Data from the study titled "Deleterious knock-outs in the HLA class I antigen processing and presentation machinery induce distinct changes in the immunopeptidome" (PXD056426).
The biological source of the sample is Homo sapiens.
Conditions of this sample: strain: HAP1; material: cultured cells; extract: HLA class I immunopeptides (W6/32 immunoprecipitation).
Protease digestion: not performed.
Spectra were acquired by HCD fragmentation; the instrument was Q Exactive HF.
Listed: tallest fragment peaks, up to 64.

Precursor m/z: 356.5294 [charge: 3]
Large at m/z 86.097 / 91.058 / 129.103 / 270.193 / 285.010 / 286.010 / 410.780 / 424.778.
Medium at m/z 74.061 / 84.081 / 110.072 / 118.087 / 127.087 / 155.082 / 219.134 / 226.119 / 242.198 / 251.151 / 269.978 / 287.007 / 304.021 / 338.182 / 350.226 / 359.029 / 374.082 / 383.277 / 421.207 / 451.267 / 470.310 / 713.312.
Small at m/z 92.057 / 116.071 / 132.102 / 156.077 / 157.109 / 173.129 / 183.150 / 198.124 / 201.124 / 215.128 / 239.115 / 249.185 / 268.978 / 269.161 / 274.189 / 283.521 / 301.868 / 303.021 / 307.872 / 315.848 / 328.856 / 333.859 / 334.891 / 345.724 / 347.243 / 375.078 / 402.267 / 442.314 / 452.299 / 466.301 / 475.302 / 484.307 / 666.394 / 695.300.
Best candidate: ILKEEGEHI (very high)
Molecular formula: C47H78N12O16; Calculated monoisotopic mass: 1066.5659 Da; Error: +0.5 ppm; Share of listed intensity explained: 18%; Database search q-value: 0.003; Protein's organism: Homo sapiens; Order taken from the database: E4-E7
Fragment annotation: 132.102: y1+, 269.161: y2+, 713.312: y6+, 421.207: y7++, 251.151: y2-H2O+, 695.300: y6-H2O+, 466.301: b4-H2O+, 84.081: Imm-K-NH3, 86.097: Imm-L/I, 110.072: Imm-H